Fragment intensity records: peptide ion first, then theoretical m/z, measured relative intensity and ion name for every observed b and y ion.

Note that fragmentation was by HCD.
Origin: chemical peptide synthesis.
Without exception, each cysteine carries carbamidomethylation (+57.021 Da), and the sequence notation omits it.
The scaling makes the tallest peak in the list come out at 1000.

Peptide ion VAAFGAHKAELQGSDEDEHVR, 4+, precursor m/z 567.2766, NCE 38
1. 171.113 ... 1000 "b2+"
2. 175.119 ... 453 "y1+"
3. 206.127 ... 105 "y3++"
4. 219.110 ... 136 "y5+++"
5. 242.150 ... 322 "b3+"
6. 270.648 ... 45 "y4++"
7. 274.187 ... 281 "y2+"
8. 328.162 ... 58 "y5++"
9. 392.683 ... 71 "y6++"
10. 411.246 ... 444 "y3+"
11. 450.196 ... 82 "y7++"
12. 491.759 ... 39 "b10++"
13. 493.712 ... 66 "y8++"
14. 522.223 ... 113 "y9++"
15. 540.289 ... 603 "y4+"
16. 576.273 ... 49 "b17+++"
17. 583.943 ... 34 "y15+++"
18. 586.252 ... 21 "y10++"
19. 612.330 ... 129 "b12++"
20. 626.629 ... 32 "y17+++"
21. 655.316 ... 487 "y5+"
22. 675.652 ... 25 "y18+++"
23. 684.357 ... 35 "b14++"
24. 699.331 ... 14 "y19+++"
25. 784.358 ... 424 "y6+"
26. 806.882 ... 81 "y14++"
27. 875.411 ... 55 "y15++"
28. 899.385 ... 363 "y7+"
29. 910.930 ... 16 "y16++"
30. 939.440 ... 61 "y17++"
31. 982.510 ... 51 "b10+"
32. 986.417 ... 271 "y8+"
33. 1012.975 ... 19 "y18++"
34. 1043.439 ... 964 "y9+"
35. 1171.497 ... 107 "y10+"
36. 1284.582 ... 69 "y11+"
37. 1413.624 ... 43 "y12+"
38. 1484.661 ... 84 "y13+"

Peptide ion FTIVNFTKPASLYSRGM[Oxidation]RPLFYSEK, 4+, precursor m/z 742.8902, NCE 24
1. 147.113 ... 55 "y1+"
2. 249.123 ... 164 "b2+"
3. 362.207 ... 67 "b3+"
4. 461.276 ... 56 "b4+"
5. 575.319 ... 25 "b5+"
6. 673.344 ... 119 "y17+++"
7. 696.035 ... 25 "b18+++"
8. 700.361 ... 16 "y11++"
9. 716.042 ... 50 "y18+++"
10. 722.387 ... 48 "b6+"
11. 728.386 ... 29 "b19+++"
12. 743.877 ... 1000 "y12++"
13. 749.725 ... 131 "y19+++"
14. 798.747 ... 130 "y20+++"
15. 823.435 ... 21 "b7+"
16. 836.762 ... 370 "y21+++"
17. 869.784 ... 301 "y22+++"
18. 907.479 ... 222 "y23+++"
19. 941.162 ... 35 "y24+++"
20. 941.483 ... 136 "b24+++"
21. 965.498 ... 97 "b17++"
22. 1009.512 ... 71 "y17++"
23. 1043.549 ... 29 "b18++"
24. 1124.083 ... 25 "y19++"

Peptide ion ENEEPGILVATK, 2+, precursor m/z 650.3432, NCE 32
1. 147.113 ... 44 "y1+"
2. 244.093 ... 132 "b2+"
3. 248.160 ... 60 "y2+"
4. 319.198 ... 153 "y3+"
5. 373.135 ... 108 "b3+"
6. 399.758 ... 193 "y8++"
7. 418.266 ... 119 "y4+"
8. 464.279 ... 3 "y9++"
9. 502.178 ... 19 "b4+"
10. 531.350 ... 161 "y5+"
11. 644.434 ... 26 "y6+"
12. 701.456 ... 104 "y7+"
13. 769.336 ... 4 "b7+"
14. 798.508 ... 1000 "y8+"
15. 882.420 ... 6 "b8+"
16. 927.551 ... 110 "y9+"
17. 1056.594 ... 92 "y10+"
18. 1170.636 ... 3 "y11+"

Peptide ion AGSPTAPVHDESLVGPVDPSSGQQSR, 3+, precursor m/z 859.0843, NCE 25
1. 129.066 ... 5 "b2+"
2. 175.119 ... 12 "y1+"
3. 216.098 ... 24 "b3+"
4. 262.151 ... 29 "y2+"
5. 390.210 ... 29 "y3+"
6. 414.198 ... 14 "b5+"
7. 423.707 ... 285 "y8++"
8. 467.225 ... 48 "b10++"
9. 481.220 ... 111 "y9++"
10. 485.235 ... 48 "b6+"
11. 518.268 ... 17 "y4+"
12. 530.755 ... 6 "y10++"
13. 531.746 ... 5 "b11++"
14. 575.262 ... 19 "b12++"
15. 575.290 ... 58 "y5+"
16. 579.281 ... 908 "y11++"
17. 582.288 ... 11 "b7+"
18. 607.792 ... 957 "y12++"
19. 631.804 ... 161 "b13++"
20. 657.326 ... 199 "y13++"
21. 662.322 ... 64 "y6+"
22. 681.338 ... 118 "b14++"
23. 709.849 ... 127 "b15++"
24. 713.868 ... 18 "y14++"
25. 749.354 ... 74 "y7+"
26. 757.384 ... 6 "y15++"
27. 758.376 ... 70 "b16++"
28. 807.910 ... 68 "b17++"
29. 818.416 ... 15 "b9+"
30. 846.406 ... 1000 "y8+"
31. 865.423 ... 102 "b18++"
32. 913.950 ... 4 "b19++"
33. 933.442 ... 12 "b10+"
34. 947.948 ... 12 "y18++"
35. 957.466 ... 5 "b20++"
36. 961.433 ... 400 "y9+"
37. 1000.982 ... 4 "b21++"
38. 1029.492 ... 8 "b22++"
39. 1046.009 ... 44 "y20++"
40. 1060.502 ... 56 "y10+"
41. 1062.485 ... 22 "b11+"
42. 1081.527 ... 15 "y21++"
43. 1093.522 ... 7 "b23++"
44. 1132.051 ... 9 "y22++"
45. 1149.517 ... 43 "b12+"
46. 1157.551 ... 297 "b24++"
47. 1157.555 ... 297 "y11+"
48. 1180.578 ... 24 "y23++"
49. 1214.576 ... 383 "y12+"
50. 1224.094 ... 2 "y24++"
51. 1262.601 ... 165 "b13+"
52. 1313.644 ... 43 "y13+"
53. 1361.670 ... 420 "b14+"
54. 1418.691 ... 242 "b15+"
55. 1426.729 ... 3 "y14+"
56. 1513.760 ... 3 "y15+"
57. 1515.744 ... 4 "b16+"
58. 1614.812 ... 17 "b17+"
59. 1729.839 ... 31 "b18+"

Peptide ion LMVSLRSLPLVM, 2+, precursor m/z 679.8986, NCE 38
1. 150.058 ... 617 "y1+"
2. 245.132 ... 570 "b2+"
3. 249.127 ... 551 "y2+"
4. 344.200 ... 50 "b3+"
5. 394.228 ... 49 "b7++"
6. 431.232 ... 37 "b4+"
7. 450.770 ... 37 "b8++"
8. 459.264 ... 151 "y4+"
9. 499.297 ... 102 "b9++"
10. 508.302 ... 11 "y9++"
11. 544.316 ... 16 "b5+"
12. 700.417 ... 150 "b6+"
13. 787.449 ... 409 "b7+"
14. 815.481 ... 47 "y7+"
15. 900.534 ... 791 "b8+"
16. 928.565 ... 52 "y8+"
17. 997.586 ... 151 "b9+"
18. 1015.597 ... 286 "y9+"
19. 1110.670 ... 1000 "b10+"
20. 1114.665 ... 421 "y10+"
21. 1209.739 ... 99 "b11+"
22. 1245.706 ... 52 "y11+"

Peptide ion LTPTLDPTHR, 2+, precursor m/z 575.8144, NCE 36
1. 175.119 ... 166 "y1+"
2. 215.139 ... 113 "b2+"
3. 313.156 ... 12 "y5++"
4. 369.698 ... 7 "y6++"
5. 413.226 ... 9 "y3+"
6. 420.222 ... 14 "y7++"
7. 468.749 ... 194 "y8++"
8. 510.278 ... 1000 "y4+"
9. 519.272 ... 10 "y9++"
10. 625.305 ... 191 "y5+"
11. 738.389 ... 236 "y6+"
12. 738.403 ... 236 "b7+"
13. 839.437 ... 255 "y7+"
14. 839.451 ... 255 "b8+"
15. 936.490 ... 249 "y8+"

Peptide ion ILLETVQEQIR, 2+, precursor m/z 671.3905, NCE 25
1. 175.119 ... 102 "y1+"
2. 227.175 ... 887 "b2+"
3. 288.203 ... 68 "y2+"
4. 337.185 ... 6 "y5++"
5. 340.259 ... 221 "b3+"
6. 386.719 ... 5 "y6++"
7. 416.262 ... 97 "y3+"
8. 437.243 ... 45 "y7++"
9. 469.302 ... 139 "b4+"
10. 501.764 ... 30 "y8++"
11. 545.304 ... 226 "y4+"
12. 558.306 ... 411 "y9++"
13. 570.350 ... 62 "b5+"
14. 614.848 ... 91 "y10++"
15. 669.418 ... 49 "b6+"
16. 673.363 ... 542 "y5+"
17. 772.431 ... 380 "y6+"
18. 797.477 ... 26 "b7+"
19. 873.479 ... 804 "y7+"
20. 926.519 ... 16 "b8+"
21. 1002.521 ... 780 "y8+"
22. 1054.578 ... 29 "b9+"
23. 1115.605 ... 1000 "y9+"
24. 1167.662 ... 22 "b10+"
25. 1228.690 ... 82 "y10+"

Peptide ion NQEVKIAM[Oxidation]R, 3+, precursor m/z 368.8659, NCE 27
1. 175.119 ... 395 "y1+"
2. 197.099 ... 65 "y3++"
3. 243.109 ... 103 "b2+"
4. 253.641 ... 126 "y4++"
5. 317.689 ... 655 "y5++"
6. 322.154 ... 237 "y2+"
7. 367.223 ... 667 "y6++"
8. 372.151 ... 55 "b3+"
9. 393.191 ... 1000 "y3+"
10. 431.744 ... 161 "y7++"
11. 506.276 ... 641 "y4+"
12. 634.370 ... 131 "y5+"

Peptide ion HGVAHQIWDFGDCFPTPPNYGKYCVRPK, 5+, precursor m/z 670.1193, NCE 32
1. 147.113 ... 22 "y1+"
2. 167.117 ... 8 "y4+++"
3. 195.088 ... 27 "b2+"
4. 244.166 ... 60 "y2+"
5. 251.630 ... 9 "b5++"
6. 294.156 ... 21 "b3+"
7. 315.659 ... 148 "b6++"
8. 365.193 ... 32 "b4+"
9. 372.201 ... 93 "b7++"
10. 400.267 ... 52 "y3+"
11. 416.868 ... 11 "b11+++"
12. 461.240 ... 19 "y11+++"
13. 465.241 ... 54 "b8++"
14. 493.591 ... 165 "y12+++"
15. 499.335 ... 14 "y4+"
16. 502.252 ... 85 "b5+"
17. 522.754 ... 417 "b9++"
18. 559.624 ... 38 "y14+++"
19. 585.808 ... 20 "y9++"
20. 596.288 ... 134 "b10++"
21. 624.799 ... 132 "b11++"
22. 630.311 ... 87 "b6+"
23. 642.830 ... 37 "y10++"
24. 659.366 ... 42 "y5+"
25. 682.313 ... 266 "b12++"
26. 691.356 ... 248 "y11++"
27. 739.882 ... 1000 "y12++"
28. 743.395 ... 146 "b7+"
29. 762.328 ... 121 "b13++"
30. 790.406 ... 82 "y13++"
31. 822.429 ... 67 "y6+"
32. 838.932 ... 178 "y14++"
33. 912.467 ... 17 "y15++"
34. 929.474 ... 45 "b8+"
35. 1007.545 ... 46 "y8+"
36. 1044.501 ... 47 "b9+"
37. 1170.609 ... 15 "y9+"
38. 1191.569 ... 18 "b10+"
39. 1284.652 ... 18 "y10+"
40. 1363.618 ... 19 "b12+"
41. 1381.704 ... 55 "y11+"
42. 1478.757 ... 11 "y12+"

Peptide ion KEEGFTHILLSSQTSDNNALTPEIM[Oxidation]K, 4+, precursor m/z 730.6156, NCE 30
1. 147.113 ... 176 "y1+"
2. 294.148 ... 193 "y2+"
3. 317.167 ... 279 "y5++"
4. 407.232 ... 176 "y3+"
5. 415.196 ... 310 "b7++"
6. 471.738 ... 514 "b8++"
7. 528.280 ... 525 "b9++"
8. 584.822 ... 382 "b10++"
9. 628.338 ... 302 "b11++"
10. 631.308 ... 85 "y11++"
11. 633.328 ... 1000 "y5+"
12. 667.989 ... 202 "b18+++"
13. 691.668 ... 266 "b19+++"
14. 692.325 ... 285 "b6+"
15. 734.375 ... 887 "y6+"
16. 735.883 ... 267 "b13++"
17. 786.407 ... 81 "b14++"
18. 829.384 ... 105 "b7+"
19. 847.459 ... 712 "y7+"
20. 887.436 ... 253 "b16++"
21. 942.468 ... 101 "b8+"
22. 944.458 ... 168 "b17++"
23. 1001.479 ... 88 "b18++"
24. 1032.539 ... 95 "y9+"
25. 1036.998 ... 106 "b19++"
26. 1168.636 ... 103 "b10+"

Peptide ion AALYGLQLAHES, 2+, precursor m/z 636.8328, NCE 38
1. 106.050 ... 15 "y1+"
2. 143.081 ... 417 "b2+"
3. 235.092 ... 21 "y2+"
4. 256.166 ... 522 "b3+"
5. 372.151 ... 1000 "y3+"
6. 399.211 ... 9 "y7++"
7. 443.188 ... 372 "y4+"
8. 476.250 ... 30 "b5+"
9. 509.254 ... 9 "y9++"
10. 556.273 ... 229 "y5+"
11. 589.334 ... 6 "b6+"
12. 684.331 ... 90 "y6+"
13. 797.415 ... 68 "y7+"
14. 854.437 ... 331 "y8+"
15. 1017.500 ... 167 "y9+"
16. 1130.584 ... 17 "y10+"

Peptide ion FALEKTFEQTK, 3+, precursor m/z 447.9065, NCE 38
1. 147.113 ... 870 "y1+"
2. 219.113 ... 435 "b2+"
3. 248.160 ... 496 "y2+"
4. 376.219 ... 264 "y3+"
5. 441.240 ... 207 "y7++"
6. 505.262 ... 388 "y4+"
7. 562.303 ... 78 "y9++"
8. 652.330 ... 460 "y5+"
9. 753.378 ... 1000 "y6+"
10. 881.473 ... 417 "y7+"
11. 1010.515 ... 218 "y8+"

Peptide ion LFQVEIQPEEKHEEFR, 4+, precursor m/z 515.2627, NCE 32
1. 175.119 ... 35 "y1+"
2. 226.119 ... 8 "y3++"
3. 261.160 ... 84 "b2+"
4. 322.187 ... 123 "y2+"
5. 359.169 ... 36 "y5++"
6. 389.218 ... 134 "b3+"
7. 400.860 ... 122 "y9+++"
8. 423.217 ... 31 "y6++"
9. 451.230 ... 50 "y3+"
10. 487.738 ... 74 "y7++"
11. 488.287 ... 55 "b4+"
12. 552.259 ... 72 "y8++"
13. 580.273 ... 105 "y4+"
14. 600.786 ... 1000 "y9++"
15. 617.329 ... 155 "b5+"
16. 664.815 ... 22 "y10++"
17. 717.331 ... 209 "y5+"
18. 721.357 ... 41 "y11++"
19. 730.413 ... 38 "b6+"
20. 785.878 ... 65 "y12++"
21. 835.413 ... 52 "y13++"
22. 845.426 ... 65 "y6+"
23. 974.469 ... 61 "y7+"
24. 1103.512 ... 28 "y8+"
25. 1200.564 ... 72 "y9+"

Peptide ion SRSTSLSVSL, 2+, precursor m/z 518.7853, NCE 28
1. 132.102 ... 418 "y1+"
2. 219.134 ... 864 "y2+"
3. 360.188 ... 56 "b7++"
4. 409.722 ... 36 "b8++"
5. 453.238 ... 215 "b9++"
6. 632.336 ... 196 "b6+"
7. 719.368 ... 510 "b7+"
8. 793.430 ... 47 "y8+"
9. 818.437 ... 1000 "b8+"
10. 905.469 ... 283 "b9+"